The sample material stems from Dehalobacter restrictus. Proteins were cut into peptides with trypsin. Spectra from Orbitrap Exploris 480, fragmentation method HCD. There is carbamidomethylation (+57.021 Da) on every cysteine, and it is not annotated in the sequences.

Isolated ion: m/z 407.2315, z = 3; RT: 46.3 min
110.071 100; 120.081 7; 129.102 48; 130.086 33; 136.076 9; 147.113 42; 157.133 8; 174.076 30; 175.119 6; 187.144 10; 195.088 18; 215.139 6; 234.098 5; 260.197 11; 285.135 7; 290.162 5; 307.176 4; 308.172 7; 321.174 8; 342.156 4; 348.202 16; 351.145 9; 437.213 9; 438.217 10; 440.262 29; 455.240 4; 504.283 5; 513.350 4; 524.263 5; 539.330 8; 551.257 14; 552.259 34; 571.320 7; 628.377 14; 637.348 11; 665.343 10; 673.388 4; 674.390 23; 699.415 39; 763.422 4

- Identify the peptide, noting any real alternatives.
  ITLESHVPPAR
ID confidence: secure, 99%

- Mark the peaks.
  110.071: H immonium
175.119: y1
187.144: a2
215.139: b2
440.262: y4
539.330: y5
763.422: y7